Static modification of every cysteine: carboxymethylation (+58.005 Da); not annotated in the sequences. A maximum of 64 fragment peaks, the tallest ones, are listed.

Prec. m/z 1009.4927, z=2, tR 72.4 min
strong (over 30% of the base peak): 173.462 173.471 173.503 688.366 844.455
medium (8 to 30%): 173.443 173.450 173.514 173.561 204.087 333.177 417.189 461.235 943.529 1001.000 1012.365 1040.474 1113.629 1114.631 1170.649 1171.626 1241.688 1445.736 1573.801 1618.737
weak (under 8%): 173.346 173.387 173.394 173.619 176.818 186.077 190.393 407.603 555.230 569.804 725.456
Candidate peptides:
1. GGSGWGAGM(+15.99)AGGLVGVGGIQGEK (0.90)
Mods: oxidation on M9
Protein's organism: Sus scrofa
Residues whose order the peaks leave open: G1-W5, G6-A7, G8-M9, G12-L13, G15-V16, G17-I19, G21-K23
Identified fragments: 333.177 = y3, 461.235 = y4, 555.230 = b7-H2O, 688.366 = y7, 844.455 = y9, 943.529 = y10, 1113.629 = y12, 1114.631 = y12 M+1, 1170.649 = y13, 1241.688 = y14, 1445.736 = y16, 1573.801 = y18

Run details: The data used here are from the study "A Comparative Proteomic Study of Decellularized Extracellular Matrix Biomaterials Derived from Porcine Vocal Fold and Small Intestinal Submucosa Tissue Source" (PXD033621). The sample was obtained from Sus scrofa. Conditions of this sample: material: vocal fold; treatment: decellularized. The digesting enzyme was trypsin. Recorded on Orbitrap Fusion.